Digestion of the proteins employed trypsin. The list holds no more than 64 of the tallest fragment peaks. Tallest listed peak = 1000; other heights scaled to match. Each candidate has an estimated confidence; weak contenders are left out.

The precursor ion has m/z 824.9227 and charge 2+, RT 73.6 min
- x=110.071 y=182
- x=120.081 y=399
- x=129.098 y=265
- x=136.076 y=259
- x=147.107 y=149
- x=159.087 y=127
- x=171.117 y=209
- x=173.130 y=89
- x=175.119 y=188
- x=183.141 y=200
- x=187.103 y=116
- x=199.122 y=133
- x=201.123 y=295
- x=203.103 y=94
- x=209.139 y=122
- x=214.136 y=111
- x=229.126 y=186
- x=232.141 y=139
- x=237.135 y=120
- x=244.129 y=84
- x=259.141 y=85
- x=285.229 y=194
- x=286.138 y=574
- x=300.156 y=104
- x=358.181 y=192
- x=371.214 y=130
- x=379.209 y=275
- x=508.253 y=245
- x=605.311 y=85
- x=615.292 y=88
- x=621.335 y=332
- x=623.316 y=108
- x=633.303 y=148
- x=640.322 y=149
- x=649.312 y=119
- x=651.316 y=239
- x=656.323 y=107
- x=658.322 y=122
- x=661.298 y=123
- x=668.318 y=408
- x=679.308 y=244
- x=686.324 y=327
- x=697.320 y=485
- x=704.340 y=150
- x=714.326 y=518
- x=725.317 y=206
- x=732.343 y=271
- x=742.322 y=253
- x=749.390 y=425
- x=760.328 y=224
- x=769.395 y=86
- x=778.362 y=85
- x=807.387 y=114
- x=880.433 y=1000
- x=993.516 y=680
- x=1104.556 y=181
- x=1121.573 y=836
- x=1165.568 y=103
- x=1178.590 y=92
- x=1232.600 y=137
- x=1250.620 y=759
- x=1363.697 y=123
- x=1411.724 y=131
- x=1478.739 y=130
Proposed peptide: VAN(deam)LEQLMQLEFGR, almost certain, 99%
Elemental formula: C72H117N19O23S; Monoisotopic mass: 1647.8290 Da; Backbone bonds with an ion: 12 of 13; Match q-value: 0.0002; Stretches of unproven order: V1-A2
Fragment annotation: 175.119 (y1); 232.141 (y2); 379.209 (y3); 508.253 (y4); 621.335 (y5); 749.390 (y6); 880.433 (y7); 993.516 (y8); 1121.573 (y9); 1250.620 (y10); 1363.697 (y11); 1478.739 (y12); 286.138 (b3); 656.323 (b6); 1104.556 (y9-17); 1232.600 (y10-18); 300.156 (AN(deam)L internal); 120.081 (imm(F))